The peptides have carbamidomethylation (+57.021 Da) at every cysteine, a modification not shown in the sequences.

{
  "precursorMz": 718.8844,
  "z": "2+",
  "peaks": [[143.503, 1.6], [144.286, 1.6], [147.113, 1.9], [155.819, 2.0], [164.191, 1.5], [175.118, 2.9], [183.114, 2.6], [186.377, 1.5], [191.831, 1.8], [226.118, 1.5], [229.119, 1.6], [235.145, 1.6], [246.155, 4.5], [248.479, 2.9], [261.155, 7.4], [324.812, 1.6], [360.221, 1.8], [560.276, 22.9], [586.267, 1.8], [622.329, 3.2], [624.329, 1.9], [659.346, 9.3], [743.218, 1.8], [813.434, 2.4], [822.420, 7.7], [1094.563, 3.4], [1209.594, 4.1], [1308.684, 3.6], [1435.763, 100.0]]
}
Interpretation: KVDLEEVYTVNK
How sure: 90%
PTMs: none
Backbone bonds with an ion: 7 of 11
Source protein: Putative serine/threonine-protein kinase C01C4.3 (C01C4.3, Q11090)
Protein positions: 119-130
Species: Caenorhabditis elegans
Peak identities:
147.113	y1
261.155	y2
360.221	y3
624.329	y5
813.434	b7
1094.563	y9
1209.594	y10
1308.684	y11

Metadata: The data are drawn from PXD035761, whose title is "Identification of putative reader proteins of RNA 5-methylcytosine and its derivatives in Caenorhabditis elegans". Taxonomy: Caenorhabditis elegans. Experimental condition: material: whole worm lysate, RNA bait pulldown; time: gravid adult; medium: NGM plates with E. coli HB101. The protease here was trypsin. Recorded on Q Exactive. The software merged each recognised isotope cluster into one peak at charge 1.